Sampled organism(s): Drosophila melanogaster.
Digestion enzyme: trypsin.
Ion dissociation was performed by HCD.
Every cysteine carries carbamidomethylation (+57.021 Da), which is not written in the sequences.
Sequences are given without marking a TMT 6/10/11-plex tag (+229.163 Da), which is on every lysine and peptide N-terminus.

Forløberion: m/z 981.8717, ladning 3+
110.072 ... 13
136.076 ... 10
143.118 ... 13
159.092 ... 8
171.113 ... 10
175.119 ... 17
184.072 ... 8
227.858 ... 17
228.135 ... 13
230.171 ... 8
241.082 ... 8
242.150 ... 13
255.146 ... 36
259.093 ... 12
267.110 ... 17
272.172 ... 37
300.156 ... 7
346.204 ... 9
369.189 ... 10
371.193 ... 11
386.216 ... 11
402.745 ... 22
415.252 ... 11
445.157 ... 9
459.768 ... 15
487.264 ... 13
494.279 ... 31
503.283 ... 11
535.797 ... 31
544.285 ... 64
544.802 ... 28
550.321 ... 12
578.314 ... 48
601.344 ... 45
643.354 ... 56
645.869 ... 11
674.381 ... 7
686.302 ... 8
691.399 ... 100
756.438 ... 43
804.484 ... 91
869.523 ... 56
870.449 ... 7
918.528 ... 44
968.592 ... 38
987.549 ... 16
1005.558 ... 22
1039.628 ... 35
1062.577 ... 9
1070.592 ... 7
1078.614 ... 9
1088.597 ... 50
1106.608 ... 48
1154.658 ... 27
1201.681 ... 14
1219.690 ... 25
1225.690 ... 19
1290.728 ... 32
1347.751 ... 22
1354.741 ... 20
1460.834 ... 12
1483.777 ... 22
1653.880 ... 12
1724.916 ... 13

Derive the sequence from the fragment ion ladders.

Taking the precursor at m/z 981.8717 with its charge of 3+, we get a neutral mass of 2942.593 Da.

We read the y series from the C-terminus, starting from water plus a proton (19.018):
y1 175.119: +156.101 = R
y2 272.172: +97.053 = P
y3 386.216: +114.044 = N
y4 487.264: +101.048 = T
y5 544.285: +57.021 = G
y6 643.354: +99.069 = V
y7 756.438: +113.084 = L/I
y8 869.523: +113.085 = L/I
y9 968.592: +99.069 = V
y10 1039.628: +71.036 = A
y11 1154.658: +115.030 = D
y12 1225.690: +71.032 = A
y13 1354.741: +129.051 = E
y14 1483.777: +129.036 = E
y16 1653.880: +170.103 = maybe A + V, or G + L/I; order not shown
y17 1724.916: +71.036 = A
Final y -> MH+: 1218.68 = an open gap

The b series is read from the N-terminus and starts from a proton (1.007):
b2 415.252: +414.245 = maybe A + N, or G + Q, after taking off the terminal +229.16; order not shown
b3 578.314: +163.062 = Y
b4 691.399: +113.085 = L/I
b5 804.484: +113.085 = L/I
b6 918.528: +114.044 = N
b7 1005.558: +87.030 = S
b8 1106.608: +101.050 = T
b9 1219.690: +113.082 = L/I
b10 1290.728: +71.038 = A
b11 1347.751: +57.023 = G
b12 1460.834: +113.083 = L/I

Reading, N- to C-terminus: {414.245}YLLNSTLAGLEEADAVLLVGTNPR (unresolved stretches are given as masses). Each L may be isoleucine.

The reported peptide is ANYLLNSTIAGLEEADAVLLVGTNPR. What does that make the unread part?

414.245 = [+229.1629]-AN (calculated 414.243)
Peptide mass: 2942.592 Da (calculated).

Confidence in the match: 0.99
Annotation: 175.12 y1, 272.17 y2, 386.22 y3, 487.26 y4, 544.29 y5, 643.35 y6, 756.44 y7, 869.52 y8, 968.59 y9, 1039.63 y10, 1154.66 y11, 1225.69 y12, 1354.74 y13, 1483.78 y14, 1653.88 y16, 1724.92 y17, 415.25 b2, 578.31 b3, 691.40 b4, 804.48 b5, 918.53 b6, 1005.56 b7, 1106.61 b8, 1219.69 b9, 1290.73 b10, 1347.75 b11, 1460.83 b12, 255.15 y2-NH3, 369.19 y3-NH3, 987.55 b7-H2O, 1088.60 b8-H2O, 1201.68 b9-H2O, 550.32 a3, 1078.61 a8, 143.12 int(GL-CO), 171.11 int(GL), 228.14 int(LN), 241.08 int(EE-H2O), 242.15 int(IAG), 259.09 int(EE), 300.16 int(GLE), 371.19 int(AGLE), 445.16 int(EEAD), 136.08 Imm-Y, 230.17 cleaved tag